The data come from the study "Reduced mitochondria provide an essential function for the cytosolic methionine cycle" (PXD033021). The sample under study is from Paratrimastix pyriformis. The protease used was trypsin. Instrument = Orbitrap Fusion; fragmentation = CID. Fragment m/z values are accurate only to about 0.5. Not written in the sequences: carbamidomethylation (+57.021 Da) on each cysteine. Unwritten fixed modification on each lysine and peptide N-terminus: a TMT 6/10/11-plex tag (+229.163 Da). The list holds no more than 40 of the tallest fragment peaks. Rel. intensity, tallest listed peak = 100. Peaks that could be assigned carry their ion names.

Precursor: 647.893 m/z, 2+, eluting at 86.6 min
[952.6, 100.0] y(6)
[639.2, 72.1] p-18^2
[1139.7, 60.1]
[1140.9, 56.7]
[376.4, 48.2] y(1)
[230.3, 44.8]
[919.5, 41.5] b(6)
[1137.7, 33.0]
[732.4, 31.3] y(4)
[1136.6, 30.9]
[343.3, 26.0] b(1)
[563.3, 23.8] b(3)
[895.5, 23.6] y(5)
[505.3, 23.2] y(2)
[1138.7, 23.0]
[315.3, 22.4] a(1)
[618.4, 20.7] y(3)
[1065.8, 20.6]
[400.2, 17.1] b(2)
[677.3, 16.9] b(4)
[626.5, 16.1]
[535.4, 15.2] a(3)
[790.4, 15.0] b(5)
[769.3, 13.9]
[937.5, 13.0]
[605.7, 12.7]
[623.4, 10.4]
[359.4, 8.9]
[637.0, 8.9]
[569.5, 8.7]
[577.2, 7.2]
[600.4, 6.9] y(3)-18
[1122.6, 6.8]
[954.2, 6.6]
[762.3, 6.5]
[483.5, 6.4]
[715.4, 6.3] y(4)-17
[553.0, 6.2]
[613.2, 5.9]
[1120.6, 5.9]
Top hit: IGYNLEK [0.99]
Modifications: only the fixed ones | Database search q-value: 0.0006 | Observed mass: 1293.771 Da